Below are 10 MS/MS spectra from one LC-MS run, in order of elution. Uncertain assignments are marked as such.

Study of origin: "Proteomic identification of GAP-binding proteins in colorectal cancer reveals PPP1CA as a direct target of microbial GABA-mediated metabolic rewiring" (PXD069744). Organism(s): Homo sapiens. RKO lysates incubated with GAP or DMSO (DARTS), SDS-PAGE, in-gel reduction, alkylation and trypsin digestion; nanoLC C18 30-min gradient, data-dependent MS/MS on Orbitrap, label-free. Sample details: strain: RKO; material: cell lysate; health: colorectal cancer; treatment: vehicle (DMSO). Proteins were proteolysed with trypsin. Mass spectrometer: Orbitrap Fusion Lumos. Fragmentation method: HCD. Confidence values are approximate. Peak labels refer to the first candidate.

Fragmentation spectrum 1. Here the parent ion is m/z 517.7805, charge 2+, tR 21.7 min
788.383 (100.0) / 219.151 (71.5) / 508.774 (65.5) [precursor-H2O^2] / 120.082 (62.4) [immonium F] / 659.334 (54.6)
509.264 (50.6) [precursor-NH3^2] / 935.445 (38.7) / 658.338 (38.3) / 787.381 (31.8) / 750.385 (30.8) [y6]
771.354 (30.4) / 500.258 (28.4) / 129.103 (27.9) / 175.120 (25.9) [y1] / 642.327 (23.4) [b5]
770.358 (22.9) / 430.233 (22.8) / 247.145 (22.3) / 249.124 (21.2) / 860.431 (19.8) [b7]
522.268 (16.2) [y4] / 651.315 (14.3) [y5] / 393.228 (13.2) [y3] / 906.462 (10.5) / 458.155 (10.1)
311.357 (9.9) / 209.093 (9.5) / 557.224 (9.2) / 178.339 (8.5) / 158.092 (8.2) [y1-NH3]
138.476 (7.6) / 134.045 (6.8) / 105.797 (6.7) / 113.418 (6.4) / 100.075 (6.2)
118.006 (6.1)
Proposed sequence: QRVEQ(deam)FAR
Probability: 99%
PTMs: deamidation on Q5 | Elemental formula: C44H71N15O14 | Calculated mass: 1033.5305 Da | Precursor mass error: +15.4 ppm

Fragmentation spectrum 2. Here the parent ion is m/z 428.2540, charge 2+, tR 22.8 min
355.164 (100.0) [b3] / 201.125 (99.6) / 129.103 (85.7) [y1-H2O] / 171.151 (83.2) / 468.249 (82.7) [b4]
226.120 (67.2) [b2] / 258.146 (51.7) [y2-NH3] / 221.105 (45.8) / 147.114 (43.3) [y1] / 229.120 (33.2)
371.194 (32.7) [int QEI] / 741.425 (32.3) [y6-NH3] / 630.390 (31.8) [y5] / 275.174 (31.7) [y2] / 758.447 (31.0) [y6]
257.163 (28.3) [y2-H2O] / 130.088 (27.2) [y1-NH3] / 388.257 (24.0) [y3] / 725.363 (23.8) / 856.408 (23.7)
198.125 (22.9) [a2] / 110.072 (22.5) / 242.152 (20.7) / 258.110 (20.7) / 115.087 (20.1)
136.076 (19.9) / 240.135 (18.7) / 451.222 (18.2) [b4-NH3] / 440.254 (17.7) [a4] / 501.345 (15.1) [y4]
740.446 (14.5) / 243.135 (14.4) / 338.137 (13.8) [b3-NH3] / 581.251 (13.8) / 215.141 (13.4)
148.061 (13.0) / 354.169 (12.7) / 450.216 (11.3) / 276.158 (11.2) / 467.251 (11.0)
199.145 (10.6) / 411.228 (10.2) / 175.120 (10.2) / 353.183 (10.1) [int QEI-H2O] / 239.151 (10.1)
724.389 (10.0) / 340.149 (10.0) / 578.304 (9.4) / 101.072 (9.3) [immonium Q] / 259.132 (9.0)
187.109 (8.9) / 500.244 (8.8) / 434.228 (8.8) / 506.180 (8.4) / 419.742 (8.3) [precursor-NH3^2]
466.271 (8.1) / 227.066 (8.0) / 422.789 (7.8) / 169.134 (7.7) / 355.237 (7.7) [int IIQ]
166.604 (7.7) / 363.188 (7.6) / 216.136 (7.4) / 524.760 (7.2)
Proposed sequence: PQEIIQK
Probability: 98%
PTMs: none | Elemental formula: C38H66N10O12 | Calculated mass: 854.4862 Da | Precursor mass error: +8.5 ppm

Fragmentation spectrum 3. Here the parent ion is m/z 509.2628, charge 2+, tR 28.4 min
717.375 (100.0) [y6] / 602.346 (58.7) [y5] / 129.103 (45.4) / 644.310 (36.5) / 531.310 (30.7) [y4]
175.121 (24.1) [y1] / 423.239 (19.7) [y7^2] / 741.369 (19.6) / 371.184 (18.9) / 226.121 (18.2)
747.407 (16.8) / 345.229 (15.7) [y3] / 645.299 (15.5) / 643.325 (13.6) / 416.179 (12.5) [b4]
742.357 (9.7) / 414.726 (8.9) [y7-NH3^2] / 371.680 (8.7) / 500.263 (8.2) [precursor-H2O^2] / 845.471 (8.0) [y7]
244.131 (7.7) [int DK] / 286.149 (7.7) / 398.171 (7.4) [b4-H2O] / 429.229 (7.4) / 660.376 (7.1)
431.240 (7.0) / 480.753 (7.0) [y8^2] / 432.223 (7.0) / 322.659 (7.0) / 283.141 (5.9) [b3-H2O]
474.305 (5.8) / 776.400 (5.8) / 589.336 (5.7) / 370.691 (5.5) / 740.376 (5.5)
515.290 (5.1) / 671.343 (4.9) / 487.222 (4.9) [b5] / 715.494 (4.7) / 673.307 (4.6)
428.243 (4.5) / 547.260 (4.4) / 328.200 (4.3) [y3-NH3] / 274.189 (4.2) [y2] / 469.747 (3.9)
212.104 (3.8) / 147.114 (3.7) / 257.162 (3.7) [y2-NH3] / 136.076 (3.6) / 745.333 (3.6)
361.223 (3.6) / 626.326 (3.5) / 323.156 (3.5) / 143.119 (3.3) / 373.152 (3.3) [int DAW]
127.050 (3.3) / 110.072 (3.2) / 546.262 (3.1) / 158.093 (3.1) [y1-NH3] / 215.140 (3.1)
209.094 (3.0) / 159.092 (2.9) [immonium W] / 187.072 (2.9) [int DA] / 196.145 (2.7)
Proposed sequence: GDKDAWAVR
Probability: 99%
PTMs: none | Elemental formula: C44H68N14O14 | Calculated mass: 1016.5039 Da | Precursor mass error: +7.0 ppm

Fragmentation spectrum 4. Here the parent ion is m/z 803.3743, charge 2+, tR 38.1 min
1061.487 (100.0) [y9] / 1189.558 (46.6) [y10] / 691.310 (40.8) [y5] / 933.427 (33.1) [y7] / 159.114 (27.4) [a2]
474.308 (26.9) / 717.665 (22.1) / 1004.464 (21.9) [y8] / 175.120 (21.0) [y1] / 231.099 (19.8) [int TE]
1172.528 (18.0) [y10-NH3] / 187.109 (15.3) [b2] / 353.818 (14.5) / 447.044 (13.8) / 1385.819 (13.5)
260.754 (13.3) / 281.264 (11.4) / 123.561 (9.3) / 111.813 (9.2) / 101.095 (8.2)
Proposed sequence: SVTEQGAELSNEE(cam)R
Probability: 35%
Alternative assignments: SVTEQGAELSNE(cam)ER (prob. 35%)
Too few site-determining ions to place the modification firmly.

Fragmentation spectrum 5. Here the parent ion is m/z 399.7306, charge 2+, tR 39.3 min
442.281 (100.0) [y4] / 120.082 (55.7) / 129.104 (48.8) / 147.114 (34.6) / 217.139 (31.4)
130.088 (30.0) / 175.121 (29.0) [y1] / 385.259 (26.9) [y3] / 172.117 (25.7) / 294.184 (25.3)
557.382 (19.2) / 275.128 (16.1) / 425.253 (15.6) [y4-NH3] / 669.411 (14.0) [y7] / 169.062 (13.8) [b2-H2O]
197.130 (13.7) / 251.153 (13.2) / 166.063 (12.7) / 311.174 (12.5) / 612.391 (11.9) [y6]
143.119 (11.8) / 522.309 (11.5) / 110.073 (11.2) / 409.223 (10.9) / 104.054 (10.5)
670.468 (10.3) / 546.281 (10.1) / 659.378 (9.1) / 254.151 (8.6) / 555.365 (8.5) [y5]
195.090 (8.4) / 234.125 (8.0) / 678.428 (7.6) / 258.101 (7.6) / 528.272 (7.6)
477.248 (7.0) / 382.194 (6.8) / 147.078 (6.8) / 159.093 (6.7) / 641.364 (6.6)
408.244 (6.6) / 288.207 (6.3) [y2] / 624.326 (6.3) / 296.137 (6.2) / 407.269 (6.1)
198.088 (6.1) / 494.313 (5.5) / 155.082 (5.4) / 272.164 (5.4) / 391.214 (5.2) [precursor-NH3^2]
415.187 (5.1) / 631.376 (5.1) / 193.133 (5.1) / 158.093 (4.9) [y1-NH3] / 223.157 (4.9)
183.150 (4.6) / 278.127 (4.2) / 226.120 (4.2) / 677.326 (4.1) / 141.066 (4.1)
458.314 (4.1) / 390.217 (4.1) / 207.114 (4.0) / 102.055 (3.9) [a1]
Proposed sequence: Q(deam)GGLGPIR
Probability: 99%
PTMs: deamidation on Q1 | Elemental formula: C34H59N11O11 | Calculated mass: 797.4396 Da | Precursor mass error: +8.9 ppm

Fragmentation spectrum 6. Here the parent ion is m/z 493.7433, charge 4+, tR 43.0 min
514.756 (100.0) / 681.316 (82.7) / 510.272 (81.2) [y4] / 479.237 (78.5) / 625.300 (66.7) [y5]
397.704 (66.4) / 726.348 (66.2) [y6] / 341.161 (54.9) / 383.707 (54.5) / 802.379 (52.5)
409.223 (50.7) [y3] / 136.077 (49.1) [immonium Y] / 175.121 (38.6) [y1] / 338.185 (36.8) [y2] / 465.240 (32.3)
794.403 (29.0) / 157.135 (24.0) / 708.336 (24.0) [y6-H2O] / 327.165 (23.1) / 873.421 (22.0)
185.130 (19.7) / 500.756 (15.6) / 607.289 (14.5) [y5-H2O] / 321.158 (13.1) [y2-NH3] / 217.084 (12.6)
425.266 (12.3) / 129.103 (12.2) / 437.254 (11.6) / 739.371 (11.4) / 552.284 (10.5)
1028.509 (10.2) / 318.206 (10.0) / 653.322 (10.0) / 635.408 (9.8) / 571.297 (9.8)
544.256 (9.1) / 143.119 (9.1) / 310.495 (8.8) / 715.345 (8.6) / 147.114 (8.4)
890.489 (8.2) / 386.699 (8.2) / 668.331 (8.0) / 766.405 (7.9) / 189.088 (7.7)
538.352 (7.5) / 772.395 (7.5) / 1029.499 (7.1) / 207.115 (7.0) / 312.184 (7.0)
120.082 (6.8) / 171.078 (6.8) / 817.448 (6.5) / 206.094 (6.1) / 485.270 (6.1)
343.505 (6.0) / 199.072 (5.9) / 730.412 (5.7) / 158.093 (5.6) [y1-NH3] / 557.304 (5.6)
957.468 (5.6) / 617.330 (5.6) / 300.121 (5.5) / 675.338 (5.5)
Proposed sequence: (cam)-HEMPPHIYAITDTAYR
Probability: 20%
Alternative assignments: HEM(cam)PPHIYAITDTAYR (prob. 10%)
Too few site-determining ions to place the modification firmly.

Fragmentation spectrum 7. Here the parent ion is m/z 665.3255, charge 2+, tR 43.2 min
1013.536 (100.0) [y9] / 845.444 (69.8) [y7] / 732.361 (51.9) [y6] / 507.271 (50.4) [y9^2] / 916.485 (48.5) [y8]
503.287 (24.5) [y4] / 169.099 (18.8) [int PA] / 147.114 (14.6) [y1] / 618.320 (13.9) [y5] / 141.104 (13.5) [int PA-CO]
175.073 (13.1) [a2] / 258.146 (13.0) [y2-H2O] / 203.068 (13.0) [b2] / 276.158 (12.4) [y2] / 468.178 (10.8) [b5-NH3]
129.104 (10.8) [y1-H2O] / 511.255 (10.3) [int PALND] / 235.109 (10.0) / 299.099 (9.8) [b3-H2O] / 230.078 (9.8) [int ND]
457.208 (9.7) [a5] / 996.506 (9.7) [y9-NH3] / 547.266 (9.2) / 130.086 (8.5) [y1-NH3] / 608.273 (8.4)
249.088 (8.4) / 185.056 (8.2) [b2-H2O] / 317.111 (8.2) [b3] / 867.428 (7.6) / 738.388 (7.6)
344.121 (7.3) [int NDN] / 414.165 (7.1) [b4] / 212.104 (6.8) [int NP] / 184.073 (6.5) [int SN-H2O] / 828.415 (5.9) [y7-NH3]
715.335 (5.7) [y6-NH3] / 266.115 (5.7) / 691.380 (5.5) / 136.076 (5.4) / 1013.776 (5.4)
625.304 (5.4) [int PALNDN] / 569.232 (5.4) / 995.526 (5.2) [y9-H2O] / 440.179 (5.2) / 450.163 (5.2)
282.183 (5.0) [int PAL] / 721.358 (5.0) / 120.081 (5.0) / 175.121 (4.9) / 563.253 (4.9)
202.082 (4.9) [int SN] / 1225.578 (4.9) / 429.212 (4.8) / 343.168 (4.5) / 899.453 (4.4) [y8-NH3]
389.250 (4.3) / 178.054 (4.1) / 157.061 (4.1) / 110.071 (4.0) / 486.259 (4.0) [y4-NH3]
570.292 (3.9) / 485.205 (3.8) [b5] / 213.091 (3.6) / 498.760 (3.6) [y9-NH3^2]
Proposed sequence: N(deam)SNPALNDNLEK
Probability: 90%
Alternative assignments: NSN(deam)PALNDNLEK (prob. 10%)
Too few site-determining ions to place the modification firmly.
PTMs: deamidation on N1 | Elemental formula: C54H88N16O23 | Calculated mass: 1328.6208 Da | Precursor mass error: +11.7 ppm

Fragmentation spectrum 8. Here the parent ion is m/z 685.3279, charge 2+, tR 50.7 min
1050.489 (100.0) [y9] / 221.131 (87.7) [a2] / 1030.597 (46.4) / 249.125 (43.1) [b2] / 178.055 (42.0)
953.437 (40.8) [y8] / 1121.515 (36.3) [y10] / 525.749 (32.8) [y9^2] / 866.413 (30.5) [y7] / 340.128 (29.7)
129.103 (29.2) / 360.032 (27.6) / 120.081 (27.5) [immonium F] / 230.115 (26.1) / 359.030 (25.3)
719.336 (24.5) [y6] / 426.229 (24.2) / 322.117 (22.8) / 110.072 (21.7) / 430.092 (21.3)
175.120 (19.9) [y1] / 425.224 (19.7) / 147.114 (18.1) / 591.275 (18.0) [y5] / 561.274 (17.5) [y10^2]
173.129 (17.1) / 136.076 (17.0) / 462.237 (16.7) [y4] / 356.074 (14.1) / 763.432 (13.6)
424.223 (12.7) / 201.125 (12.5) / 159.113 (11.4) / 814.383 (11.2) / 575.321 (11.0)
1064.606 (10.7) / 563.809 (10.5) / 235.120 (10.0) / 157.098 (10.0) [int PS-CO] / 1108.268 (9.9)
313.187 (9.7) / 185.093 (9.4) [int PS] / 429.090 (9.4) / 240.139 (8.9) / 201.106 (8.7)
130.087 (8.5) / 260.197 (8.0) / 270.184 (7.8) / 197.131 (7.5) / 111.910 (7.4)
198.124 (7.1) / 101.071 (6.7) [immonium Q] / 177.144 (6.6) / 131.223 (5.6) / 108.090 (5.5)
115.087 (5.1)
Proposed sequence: TFAPSFQQ(deam)EASR
Probability: 95%
PTMs: deamidation on Q8 | Elemental formula: C60H88N16O21 | Calculated mass: 1368.6310 Da | Precursor mass error: +7.5 ppm

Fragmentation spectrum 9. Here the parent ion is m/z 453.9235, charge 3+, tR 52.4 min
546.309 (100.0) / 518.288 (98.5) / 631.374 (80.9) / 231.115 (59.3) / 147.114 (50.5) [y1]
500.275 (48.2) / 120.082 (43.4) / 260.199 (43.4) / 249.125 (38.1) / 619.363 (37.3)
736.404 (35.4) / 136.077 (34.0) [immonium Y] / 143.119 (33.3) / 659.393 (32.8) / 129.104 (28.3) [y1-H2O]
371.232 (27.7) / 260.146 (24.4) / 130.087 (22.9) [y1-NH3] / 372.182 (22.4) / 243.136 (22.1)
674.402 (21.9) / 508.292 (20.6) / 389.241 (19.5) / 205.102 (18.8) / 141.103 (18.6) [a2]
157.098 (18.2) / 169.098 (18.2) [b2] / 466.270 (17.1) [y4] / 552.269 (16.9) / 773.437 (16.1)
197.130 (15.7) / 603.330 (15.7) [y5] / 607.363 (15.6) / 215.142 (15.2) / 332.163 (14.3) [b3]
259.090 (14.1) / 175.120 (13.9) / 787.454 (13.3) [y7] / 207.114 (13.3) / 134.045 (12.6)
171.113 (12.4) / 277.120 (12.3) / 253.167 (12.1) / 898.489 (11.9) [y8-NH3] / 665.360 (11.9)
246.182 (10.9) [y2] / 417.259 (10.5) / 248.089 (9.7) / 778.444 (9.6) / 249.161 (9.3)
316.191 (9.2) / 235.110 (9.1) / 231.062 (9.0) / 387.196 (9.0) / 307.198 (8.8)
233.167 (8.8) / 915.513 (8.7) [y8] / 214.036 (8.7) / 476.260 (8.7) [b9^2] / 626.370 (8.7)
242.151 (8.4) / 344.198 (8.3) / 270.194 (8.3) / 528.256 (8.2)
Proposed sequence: PAYLQLAHGYVK
Probability: 99%
PTMs: none | Elemental formula: C65H98N16O16 | Calculated mass: 1358.7347 Da | Precursor mass error: +10.3 ppm

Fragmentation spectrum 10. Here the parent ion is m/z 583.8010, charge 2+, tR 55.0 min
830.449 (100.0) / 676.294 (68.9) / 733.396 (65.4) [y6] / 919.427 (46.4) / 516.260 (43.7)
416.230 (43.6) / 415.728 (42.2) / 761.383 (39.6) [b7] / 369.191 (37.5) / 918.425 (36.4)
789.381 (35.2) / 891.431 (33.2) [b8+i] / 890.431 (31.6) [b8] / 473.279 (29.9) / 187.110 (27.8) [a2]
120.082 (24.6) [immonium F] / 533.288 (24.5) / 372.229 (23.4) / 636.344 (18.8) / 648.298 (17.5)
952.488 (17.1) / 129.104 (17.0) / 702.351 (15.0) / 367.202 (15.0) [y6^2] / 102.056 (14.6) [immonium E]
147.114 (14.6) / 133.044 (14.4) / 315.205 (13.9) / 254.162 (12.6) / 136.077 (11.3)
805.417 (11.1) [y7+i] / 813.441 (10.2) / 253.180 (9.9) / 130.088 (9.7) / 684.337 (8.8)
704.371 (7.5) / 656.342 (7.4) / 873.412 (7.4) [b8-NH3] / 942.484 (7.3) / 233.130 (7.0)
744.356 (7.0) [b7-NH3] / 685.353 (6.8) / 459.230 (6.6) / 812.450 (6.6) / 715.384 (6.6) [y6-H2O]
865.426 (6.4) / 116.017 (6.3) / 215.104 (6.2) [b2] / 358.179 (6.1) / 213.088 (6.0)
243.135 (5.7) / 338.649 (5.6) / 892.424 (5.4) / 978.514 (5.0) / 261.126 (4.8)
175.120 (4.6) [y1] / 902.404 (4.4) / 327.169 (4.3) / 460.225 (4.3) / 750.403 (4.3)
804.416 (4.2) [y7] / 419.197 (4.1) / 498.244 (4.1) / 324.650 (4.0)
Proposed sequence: VDFAKAEETR isolated at M+1
Probability: 70%